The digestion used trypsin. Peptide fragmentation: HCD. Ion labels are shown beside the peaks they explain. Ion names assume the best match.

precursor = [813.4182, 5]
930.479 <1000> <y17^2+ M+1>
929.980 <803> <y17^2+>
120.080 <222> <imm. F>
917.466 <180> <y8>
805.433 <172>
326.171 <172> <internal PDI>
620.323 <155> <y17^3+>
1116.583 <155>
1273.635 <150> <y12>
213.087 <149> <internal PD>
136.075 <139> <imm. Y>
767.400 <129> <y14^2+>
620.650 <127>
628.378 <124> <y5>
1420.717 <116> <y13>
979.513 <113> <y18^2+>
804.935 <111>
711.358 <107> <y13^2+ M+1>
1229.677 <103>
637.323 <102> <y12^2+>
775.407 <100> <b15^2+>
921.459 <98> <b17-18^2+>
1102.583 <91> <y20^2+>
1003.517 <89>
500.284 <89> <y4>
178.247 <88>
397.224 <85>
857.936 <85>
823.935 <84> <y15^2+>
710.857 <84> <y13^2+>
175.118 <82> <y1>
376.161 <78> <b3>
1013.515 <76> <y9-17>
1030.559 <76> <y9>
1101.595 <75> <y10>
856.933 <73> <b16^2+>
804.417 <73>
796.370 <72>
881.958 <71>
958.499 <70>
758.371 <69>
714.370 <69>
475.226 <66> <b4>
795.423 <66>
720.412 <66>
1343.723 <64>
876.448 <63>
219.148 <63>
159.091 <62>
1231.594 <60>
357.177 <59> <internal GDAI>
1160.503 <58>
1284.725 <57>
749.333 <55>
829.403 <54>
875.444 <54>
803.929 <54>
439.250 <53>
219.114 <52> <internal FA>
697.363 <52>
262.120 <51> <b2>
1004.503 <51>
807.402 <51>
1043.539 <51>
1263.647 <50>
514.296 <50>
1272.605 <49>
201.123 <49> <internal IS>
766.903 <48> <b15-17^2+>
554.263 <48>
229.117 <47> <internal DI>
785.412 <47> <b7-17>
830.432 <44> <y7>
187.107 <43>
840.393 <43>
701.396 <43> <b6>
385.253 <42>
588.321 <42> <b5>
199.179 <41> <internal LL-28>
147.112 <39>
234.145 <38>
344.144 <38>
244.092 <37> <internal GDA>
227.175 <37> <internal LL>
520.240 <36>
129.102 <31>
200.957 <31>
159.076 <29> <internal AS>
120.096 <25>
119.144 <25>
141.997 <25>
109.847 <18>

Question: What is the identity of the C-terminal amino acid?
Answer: R, arginine.

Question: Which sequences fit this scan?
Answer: FNNVLLTADKFASAGYM[+15.9949]VFVPDILFGDAISSDKPIDR
Assignment confidence: 99%
Other contenders: -

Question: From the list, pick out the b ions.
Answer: b2, b3, b4, b5, b6, b15 and b16.